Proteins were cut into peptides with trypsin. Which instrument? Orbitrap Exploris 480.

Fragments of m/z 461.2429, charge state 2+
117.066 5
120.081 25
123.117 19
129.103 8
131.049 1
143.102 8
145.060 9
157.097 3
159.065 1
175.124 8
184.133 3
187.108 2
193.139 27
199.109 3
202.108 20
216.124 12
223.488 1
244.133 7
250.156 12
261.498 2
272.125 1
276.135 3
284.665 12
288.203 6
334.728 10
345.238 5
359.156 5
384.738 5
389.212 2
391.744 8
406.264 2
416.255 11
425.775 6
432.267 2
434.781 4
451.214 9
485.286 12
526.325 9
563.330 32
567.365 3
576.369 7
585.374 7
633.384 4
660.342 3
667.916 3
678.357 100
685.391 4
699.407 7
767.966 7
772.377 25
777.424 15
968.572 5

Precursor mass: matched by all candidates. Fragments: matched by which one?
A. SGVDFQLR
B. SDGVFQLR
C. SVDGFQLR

A
Matching the b and y ions to the spectrum gives 9 for A, 4 for B and 5 for C.

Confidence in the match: 0.98
Ions assigned: 117.066 a2, 120.081 immonium F, 129.103 GV-CO internal, 145.060 b2, 157.097 GV internal, 244.133 b3, 272.125 GVD internal, 276.135 FQ internal, 288.203 y2, 359.156 b4, 389.212 y6 2+, 416.255 y3, 563.330 y4, 660.342 y5-H2O, 678.357 y5, 777.424 y6